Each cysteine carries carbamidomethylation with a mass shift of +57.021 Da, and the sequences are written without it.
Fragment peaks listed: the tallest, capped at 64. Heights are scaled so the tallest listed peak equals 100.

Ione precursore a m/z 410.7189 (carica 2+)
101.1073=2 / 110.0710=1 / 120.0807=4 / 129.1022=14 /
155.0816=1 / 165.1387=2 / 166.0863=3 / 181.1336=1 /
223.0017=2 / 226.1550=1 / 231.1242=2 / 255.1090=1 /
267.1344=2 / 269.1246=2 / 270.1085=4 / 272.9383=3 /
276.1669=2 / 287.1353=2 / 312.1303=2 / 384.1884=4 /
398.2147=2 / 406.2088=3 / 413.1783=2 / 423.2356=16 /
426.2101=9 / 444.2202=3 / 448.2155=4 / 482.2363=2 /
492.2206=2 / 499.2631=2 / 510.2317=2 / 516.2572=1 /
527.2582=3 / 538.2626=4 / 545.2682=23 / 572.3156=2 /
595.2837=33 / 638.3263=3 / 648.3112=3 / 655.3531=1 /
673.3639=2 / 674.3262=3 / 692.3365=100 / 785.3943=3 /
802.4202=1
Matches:
#1 KPGDRTF, probability 0.99
PTMs: none
Explained intensity: 68%
Bonds covered: 6 of 6
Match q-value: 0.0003
Protein: Lupus La protein (ssb-1, O01806)
Position in protein: 145-151
Species: Caenorhabditis elegans
Ions assigned: 166.0863 is y1 | 267.1344 is y2 | 423.2356 is y3 | 538.2626 is y4 | 595.2837 is y5 | 692.3365 is y6 | 226.1550 is b2 | 655.3531 is b6 | 406.2088 is y3-17 | 674.3262 is y6-18 | 638.3263 is b6-17 | 101.1073 is a1 | 155.0816 is internal PG | 270.1085 is internal PGD | 426.2101 is internal PGDR | 527.2582 is internal PGDRT | 120.0807 is immonium F

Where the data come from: The sample was obtained from Caenorhabditis elegans. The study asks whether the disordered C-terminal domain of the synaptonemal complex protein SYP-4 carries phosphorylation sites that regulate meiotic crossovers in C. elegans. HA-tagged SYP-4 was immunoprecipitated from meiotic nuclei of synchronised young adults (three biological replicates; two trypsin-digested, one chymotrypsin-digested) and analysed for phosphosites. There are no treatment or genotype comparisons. Proteins were digested with chymotrypsin.